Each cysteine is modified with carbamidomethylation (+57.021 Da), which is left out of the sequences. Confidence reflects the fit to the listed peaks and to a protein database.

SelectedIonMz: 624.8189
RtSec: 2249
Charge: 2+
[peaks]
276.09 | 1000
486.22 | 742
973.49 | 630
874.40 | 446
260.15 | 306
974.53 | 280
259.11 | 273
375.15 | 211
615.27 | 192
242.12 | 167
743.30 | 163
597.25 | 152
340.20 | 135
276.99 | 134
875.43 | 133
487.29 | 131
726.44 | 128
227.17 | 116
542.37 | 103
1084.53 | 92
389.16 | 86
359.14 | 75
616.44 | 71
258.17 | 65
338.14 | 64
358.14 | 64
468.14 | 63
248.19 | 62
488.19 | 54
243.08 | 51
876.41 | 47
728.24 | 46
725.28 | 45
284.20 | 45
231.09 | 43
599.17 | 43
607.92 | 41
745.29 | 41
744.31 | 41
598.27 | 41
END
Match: FQVMQEPELK 99%
Modifications: none
Chemical formula: C56H89N13O17S
Precursor mass error: +1.0 ppm
Explained intensity: 84%
Bonds covered: 7 of 9
Measured neutral mass: 1247.623 Da
Ions assigned: 242.12: y2-H2O; 248.19: a2; 258.17: b2-H2O; 259.11: b2-NH3; 260.15: y2; 276.09: b2; 358.14: b3-NH3; 375.15: b3; 389.16: y3; 468.14: y4-H2O; 486.22: y4; 487.29: y4 13C; 542.37: y9-H2O²⁺; 597.25: y5-H2O; 615.27: y5; 616.44: y5 13C; 725.28: y6-H2O; 743.30: y6; 744.31: y6 13C; 745.29: b6-H2O; 874.40: y7; 875.43: y7 13C; 973.49: y8; 974.53: y8 13C; 1084.53: y9-NH3 or b9-H2O

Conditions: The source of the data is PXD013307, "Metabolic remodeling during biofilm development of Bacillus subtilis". Organism of origin: Bacillus subtilis subsp. subtilis NCIB 3610 = ATCC 6051 = DSM 10. Sample details: strain: NCIB 3610; material: pellicle biofilm cells; time: 28 h. The peptides result from digestion with trypsin. Peptides were fragmented with HCD. Fragment masses are of low resolution, good to about 0.5 m/z.